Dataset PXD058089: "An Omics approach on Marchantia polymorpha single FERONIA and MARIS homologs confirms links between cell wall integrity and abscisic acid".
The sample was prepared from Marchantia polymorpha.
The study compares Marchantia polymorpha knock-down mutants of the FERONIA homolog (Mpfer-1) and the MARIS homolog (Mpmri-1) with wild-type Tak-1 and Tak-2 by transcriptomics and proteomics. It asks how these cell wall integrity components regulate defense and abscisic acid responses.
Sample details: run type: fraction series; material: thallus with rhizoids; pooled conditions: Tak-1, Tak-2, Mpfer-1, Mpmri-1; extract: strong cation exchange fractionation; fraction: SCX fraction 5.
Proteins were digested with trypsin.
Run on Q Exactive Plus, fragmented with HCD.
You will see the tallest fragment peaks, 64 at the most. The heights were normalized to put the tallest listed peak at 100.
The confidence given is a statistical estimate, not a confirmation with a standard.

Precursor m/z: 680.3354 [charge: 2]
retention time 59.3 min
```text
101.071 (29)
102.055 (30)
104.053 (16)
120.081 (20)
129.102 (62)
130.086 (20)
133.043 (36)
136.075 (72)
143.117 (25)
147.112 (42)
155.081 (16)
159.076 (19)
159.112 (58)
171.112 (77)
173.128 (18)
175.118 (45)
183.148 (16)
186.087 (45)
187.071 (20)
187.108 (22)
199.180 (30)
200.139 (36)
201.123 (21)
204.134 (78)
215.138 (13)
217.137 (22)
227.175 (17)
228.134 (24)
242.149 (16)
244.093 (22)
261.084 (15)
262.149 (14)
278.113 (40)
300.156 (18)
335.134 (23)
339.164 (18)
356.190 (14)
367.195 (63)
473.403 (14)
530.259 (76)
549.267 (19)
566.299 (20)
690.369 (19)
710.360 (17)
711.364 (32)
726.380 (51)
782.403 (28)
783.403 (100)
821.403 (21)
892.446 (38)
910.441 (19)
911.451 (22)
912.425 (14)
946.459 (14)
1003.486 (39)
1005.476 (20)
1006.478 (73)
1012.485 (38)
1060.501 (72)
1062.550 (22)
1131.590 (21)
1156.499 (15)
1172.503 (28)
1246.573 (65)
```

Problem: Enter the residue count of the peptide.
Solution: Residues: 13.

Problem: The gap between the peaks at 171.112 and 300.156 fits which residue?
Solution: The observed gap, 129.044, agrees with the residue mass of glutamate (E), 129.043.

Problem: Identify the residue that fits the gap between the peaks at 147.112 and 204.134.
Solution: Gap 57.022: glycine (G), residue mass 57.021.

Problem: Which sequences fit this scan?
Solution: IGEGGYGPVYYGK
Estimated probability: 0.99
Competing matches: none close

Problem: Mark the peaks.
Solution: 147.112 y1, 204.134 y2, 367.195 y3, 530.259 y4, 726.380 y6, 783.403 y7, 946.459 y8, 1003.486 y9, 1060.501 y10, 1246.573 y12, 171.112 b2, 300.156 b3, 129.102 y1-H2O, 130.086 y1-NH3, 187.108 y2-NH3, 339.164 b4-H2O, 143.117 a2, 155.081 int GP, 159.076 int GE-CO, 187.071 int GE, 244.093 int GEG, 278.113 int GGY, 335.134 int GGYG, 102.055 E immonium, 136.075 Y immonium